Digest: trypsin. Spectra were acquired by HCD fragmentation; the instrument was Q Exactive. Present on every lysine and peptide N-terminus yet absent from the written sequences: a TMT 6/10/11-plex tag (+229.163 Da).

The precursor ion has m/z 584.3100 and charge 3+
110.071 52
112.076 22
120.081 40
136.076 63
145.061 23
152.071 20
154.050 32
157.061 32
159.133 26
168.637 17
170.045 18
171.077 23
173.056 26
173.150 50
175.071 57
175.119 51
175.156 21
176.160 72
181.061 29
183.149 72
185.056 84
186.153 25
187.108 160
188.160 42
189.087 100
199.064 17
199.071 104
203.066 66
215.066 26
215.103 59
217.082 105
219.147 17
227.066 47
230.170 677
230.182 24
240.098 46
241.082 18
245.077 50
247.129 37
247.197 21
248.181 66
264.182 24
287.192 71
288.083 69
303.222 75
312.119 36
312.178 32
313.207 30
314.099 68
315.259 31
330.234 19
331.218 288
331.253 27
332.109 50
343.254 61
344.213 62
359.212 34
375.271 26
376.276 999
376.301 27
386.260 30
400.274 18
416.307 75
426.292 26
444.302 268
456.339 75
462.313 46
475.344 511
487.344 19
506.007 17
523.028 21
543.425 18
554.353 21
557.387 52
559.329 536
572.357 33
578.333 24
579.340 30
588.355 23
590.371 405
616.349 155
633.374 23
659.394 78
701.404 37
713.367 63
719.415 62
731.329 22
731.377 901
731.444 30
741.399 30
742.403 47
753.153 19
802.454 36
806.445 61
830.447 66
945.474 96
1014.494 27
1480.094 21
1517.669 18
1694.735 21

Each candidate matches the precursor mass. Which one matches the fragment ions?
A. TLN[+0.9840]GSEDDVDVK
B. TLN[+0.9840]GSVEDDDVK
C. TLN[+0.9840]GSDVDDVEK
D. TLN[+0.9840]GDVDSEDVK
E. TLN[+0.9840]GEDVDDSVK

D

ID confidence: 99%
Peak identities:
145.061  int. N[+0.9840]G-CO
173.056  int. N[+0.9840]G
175.071  int. DS-CO
185.056  int. DS-H2O
187.108  int. DV-CO
189.087  int. SE-CO
199.071  int. SE-H2O
203.066  int. DS
215.103  int. DV
217.082  int. SE
227.066  int. ED-H2O
230.170  cleaved tag
245.077  int. ED
288.083  int. N[+0.9840]GD
303.222  a_1
314.099  int. DSE-H2O
331.218  b_1
332.109  int. DSE
376.276  y_1
416.307  a_2
426.292  b_2-H2O
444.302  b_2
475.344  y_2
559.329  b_3
572.357  y_3-H2O
588.355  a_4
590.371  y_3
616.349  b_4
701.404  y_4-H2O
713.367  b_5-H2O
719.415  y_4
731.377  b_5
802.454  a_6
806.445  y_5
830.447  b_6
945.474  b_7
1014.494  b_8-H2O